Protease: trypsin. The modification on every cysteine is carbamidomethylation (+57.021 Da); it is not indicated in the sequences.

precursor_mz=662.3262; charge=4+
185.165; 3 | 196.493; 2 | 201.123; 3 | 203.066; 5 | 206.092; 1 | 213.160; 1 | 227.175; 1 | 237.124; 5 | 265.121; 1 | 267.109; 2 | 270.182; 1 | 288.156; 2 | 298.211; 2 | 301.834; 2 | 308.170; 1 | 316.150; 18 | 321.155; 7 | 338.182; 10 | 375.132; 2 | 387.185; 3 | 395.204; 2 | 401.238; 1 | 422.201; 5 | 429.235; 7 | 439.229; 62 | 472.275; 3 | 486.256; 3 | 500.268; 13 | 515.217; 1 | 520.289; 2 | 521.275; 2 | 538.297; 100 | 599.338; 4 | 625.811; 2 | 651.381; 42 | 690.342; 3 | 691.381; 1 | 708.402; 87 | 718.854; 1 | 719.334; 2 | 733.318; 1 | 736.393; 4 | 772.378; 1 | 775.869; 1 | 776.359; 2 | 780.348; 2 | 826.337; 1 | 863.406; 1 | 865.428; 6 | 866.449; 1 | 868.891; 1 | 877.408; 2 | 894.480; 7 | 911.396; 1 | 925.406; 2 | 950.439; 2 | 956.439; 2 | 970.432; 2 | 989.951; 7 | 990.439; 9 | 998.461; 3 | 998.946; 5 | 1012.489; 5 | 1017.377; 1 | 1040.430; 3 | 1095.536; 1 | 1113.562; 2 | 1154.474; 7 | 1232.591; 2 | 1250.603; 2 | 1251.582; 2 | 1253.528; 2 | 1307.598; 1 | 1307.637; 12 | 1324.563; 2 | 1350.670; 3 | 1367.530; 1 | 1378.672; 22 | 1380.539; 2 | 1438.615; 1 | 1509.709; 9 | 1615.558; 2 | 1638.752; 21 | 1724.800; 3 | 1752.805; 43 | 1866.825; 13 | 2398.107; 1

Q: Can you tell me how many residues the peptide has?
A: It contains 23 residues.

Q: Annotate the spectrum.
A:
| m/z | ion |
|---|---|
| 185.165 | int. LV-CO |
| 201.123 | int. VT |
| 203.066 | b2 |
| 213.160 | int. LV |
| 227.175 | int. IL |
| 267.109 | int. HE |
| 270.182 | int. GLV |
| 288.156 | a3 |
| 298.211 | int. ILA |
| 308.170 | int. AVH |
| 316.150 | b3 |
| 321.155 | y2-NH3 |
| 338.182 | y2 |
| 375.132 | int. MEN |
| 401.238 | a4 |
| 422.201 | y3-NH3 |
| 429.235 | b4 |
| 439.229 | y3 |
| 472.275 | a5 |
| 500.268 | b5 |
| 520.289 | y4-H2O |
| 521.275 | y4-NH3 |
| 538.297 | y4 |
| 599.338 | b6 |
| 625.811 | b11++ |
| 651.381 | y5 |
| 691.381 | y6-NH3 |
| 708.402 | y6 |
| 736.393 | b7 |
| 894.480 | y7 |
| 998.461 | b18++ |
| 1095.536 | b10-H2O |
| 1113.562 | b10 |
| 1232.591 | b11-H2O |
| 1250.603 | b11 |
| 1251.582 | y10-NH3 |
| 1307.637 | b12 |
| 1350.670 | a13 |
| 1378.672 | b13 |
| 1509.709 | b14 |
| 1638.752 | b15 |
| 1724.800 | a16 |
| 1752.805 | b16 |

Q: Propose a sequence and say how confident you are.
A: SDILAVHEFTHGAMENWGLVTYR, high, 99%

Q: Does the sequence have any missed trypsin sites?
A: No site was missed.

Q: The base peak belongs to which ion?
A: The peak at m/z 538.297 is assigned to y4, which represents the last 4 residues (VTYR), charge 1+.